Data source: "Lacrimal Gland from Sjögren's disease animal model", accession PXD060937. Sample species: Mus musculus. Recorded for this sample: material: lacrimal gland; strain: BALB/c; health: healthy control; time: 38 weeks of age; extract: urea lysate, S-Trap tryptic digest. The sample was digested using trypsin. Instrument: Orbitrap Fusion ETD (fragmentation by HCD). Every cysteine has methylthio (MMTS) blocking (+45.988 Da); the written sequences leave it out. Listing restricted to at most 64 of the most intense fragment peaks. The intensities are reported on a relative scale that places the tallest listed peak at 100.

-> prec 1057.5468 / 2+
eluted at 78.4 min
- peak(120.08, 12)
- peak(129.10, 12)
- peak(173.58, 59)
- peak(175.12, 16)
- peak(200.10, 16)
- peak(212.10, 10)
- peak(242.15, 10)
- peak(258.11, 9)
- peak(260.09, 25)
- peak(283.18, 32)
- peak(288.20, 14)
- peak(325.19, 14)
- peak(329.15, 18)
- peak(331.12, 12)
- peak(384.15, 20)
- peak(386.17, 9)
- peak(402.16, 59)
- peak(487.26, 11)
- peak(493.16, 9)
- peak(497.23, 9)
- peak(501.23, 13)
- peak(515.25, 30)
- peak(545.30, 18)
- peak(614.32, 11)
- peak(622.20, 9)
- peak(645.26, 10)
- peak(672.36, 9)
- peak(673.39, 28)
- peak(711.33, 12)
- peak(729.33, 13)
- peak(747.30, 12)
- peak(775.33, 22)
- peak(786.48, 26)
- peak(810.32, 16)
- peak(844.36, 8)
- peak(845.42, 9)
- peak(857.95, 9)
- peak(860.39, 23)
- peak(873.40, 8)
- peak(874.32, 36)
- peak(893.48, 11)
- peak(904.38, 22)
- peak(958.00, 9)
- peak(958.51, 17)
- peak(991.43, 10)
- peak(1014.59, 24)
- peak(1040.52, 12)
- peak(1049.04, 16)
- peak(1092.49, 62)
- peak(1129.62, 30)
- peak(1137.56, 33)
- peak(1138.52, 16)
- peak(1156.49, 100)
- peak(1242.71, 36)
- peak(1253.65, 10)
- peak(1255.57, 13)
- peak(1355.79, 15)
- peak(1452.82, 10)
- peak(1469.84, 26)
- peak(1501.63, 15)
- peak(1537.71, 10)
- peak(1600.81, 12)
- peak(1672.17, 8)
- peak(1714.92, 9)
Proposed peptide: AQEANMNLLDEVLKQEIR
Chance of being right: 99%
Mods: none
Calculated monoisotopic mass: 2113.0838 Da
Mass error: -2.2 ppm
Cleavages seen: 13 of 17
Source protein: Alpha-aminoadipic semialdehyde synthase, mitochondrial (Aass, Q99K67)
Taxon: Mus musculus
Measured neutral mass: 2113.079 Da
Residues whose order the peaks leave open: A1-Q2, N5-M6, E11-V12, Q15-E16
Assignments:
mz,ion
1242.71,y10
1129.62,y9
673.39,y5
786.48,y6
1469.84,y12
1014.59,y8
545.30,y4
329.15,b3
958.51,y16++ M+1
1049.04,precursor-NH3++
175.12,y1
200.10,b2
1355.79,y11
288.20,y2
893.48,y15++
1452.82,y12-NH3
645.26,b6
958.00,y16++
857.95,y14++
1714.92,y14